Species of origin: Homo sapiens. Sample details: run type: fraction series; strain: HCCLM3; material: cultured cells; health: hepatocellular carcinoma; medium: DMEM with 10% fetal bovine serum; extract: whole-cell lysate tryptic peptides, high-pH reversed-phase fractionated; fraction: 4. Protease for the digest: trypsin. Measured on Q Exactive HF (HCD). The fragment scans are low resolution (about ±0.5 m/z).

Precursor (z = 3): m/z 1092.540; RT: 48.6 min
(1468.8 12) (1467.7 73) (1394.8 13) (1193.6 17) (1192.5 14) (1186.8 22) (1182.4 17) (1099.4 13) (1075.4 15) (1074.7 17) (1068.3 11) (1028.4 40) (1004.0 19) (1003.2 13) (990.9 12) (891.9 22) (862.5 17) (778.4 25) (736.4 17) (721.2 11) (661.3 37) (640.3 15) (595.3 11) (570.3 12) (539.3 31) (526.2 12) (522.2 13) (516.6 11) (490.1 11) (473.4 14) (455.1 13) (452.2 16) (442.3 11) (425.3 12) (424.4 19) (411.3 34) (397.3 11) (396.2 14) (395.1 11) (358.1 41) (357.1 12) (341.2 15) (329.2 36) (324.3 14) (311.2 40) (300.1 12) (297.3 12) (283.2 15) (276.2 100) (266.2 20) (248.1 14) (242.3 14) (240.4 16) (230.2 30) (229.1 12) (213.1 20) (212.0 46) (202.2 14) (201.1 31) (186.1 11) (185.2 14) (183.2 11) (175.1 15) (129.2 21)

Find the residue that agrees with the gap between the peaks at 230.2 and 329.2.
Peak-to-peak difference 99.0; matches valine (V), residue mass 99.1.

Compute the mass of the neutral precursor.
The calculation (m/z − 1.00728) × 3 returns 3274.598 Da.

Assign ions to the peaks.
175.1 -> y1 +R; 276.2 -> y2 +T; 778.4 -> y8; 1028.4 -> y10 +HL; 1099.4 -> y11 +A; 1186.8 -> y12 +S; 1467.7 -> y15 +PLA; 490.1 -> y15+++; 862.5 -> y17++ +QK; 1004.0 -> y20++ +PQG; 1068.3 -> y21++ +E; 1182.4 -> y23++ +PM; 230.2 -> b2 +QT; 329.2 -> b3 +V; 442.3 -> b4 +I; 570.3 -> b5 +Q; 212.0 -> b2-H2O; 311.2 -> b3-H2O; 424.4 -> b4-H2O; 1468.8 -> y15 isotope

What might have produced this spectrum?
#1 QTVIQDPMPMEPQGQKPLASAHLTSAAGDTR: high